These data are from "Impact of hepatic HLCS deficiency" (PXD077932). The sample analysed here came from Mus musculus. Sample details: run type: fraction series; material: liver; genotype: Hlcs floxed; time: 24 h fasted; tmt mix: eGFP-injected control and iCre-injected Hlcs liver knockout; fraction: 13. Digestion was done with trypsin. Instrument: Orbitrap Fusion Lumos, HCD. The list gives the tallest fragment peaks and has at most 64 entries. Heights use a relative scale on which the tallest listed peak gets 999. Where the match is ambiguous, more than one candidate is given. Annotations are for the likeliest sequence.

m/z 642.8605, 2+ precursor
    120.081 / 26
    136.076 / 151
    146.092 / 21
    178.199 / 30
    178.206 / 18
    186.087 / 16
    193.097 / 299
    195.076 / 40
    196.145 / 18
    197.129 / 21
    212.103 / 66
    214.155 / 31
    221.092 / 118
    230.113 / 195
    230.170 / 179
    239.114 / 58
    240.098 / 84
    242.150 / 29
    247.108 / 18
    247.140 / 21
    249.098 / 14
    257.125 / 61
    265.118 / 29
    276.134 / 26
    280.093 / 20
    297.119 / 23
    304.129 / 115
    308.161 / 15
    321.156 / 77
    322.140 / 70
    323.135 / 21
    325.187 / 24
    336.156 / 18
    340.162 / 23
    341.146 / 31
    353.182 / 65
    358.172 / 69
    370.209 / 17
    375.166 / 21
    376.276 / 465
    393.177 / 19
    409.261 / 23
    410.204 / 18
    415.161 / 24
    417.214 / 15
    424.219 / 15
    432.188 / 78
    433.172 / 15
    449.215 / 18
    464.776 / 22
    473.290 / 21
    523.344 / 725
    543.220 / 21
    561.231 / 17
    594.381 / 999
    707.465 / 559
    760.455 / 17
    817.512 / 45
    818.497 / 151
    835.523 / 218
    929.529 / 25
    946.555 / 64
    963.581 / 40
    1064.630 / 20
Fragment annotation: 376.276 y1, 523.344 y2, 594.381 y3, 707.465 y4, 835.523 y5, 963.581 y6, 1064.630 y7, 221.092 b2, 322.140 b3, 818.497 y5-NH3, 946.555 y6-NH3, 304.129 b3-H2O, 432.188 b4-H2O, 433.172 b4-NH3, 561.231 b5-NH3, 193.097 a2, 212.103 internal TQ-H2O, 214.155 internal QL-CO, 230.113 internal TQ, 242.150 internal QL, 247.108 internal YT-H2O, 257.125 internal QQ, 265.118 internal YT, 340.162 internal TQQ-H2O, 358.172 internal TQQ, 370.209 internal QQL, 375.166 internal YTQ-H2O, 393.177 internal YTQ, 120.081 F immonium, 136.076 Y immonium, 230.170 tag ion
Putative peptide: GYTQQLAFK(+229.16)
Confidence: very strong, 99%
Mods: a TMT 6/10/11-plex tag on K9 | Mass error: -1.0 ppm | Intensity explained: 84% | Cleavages seen: 7 of 8 | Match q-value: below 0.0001 | Protein: Complement C3 (C3, P01027) | Taxon: Mus musculus | Precursor neutral mass: 1283.706 Da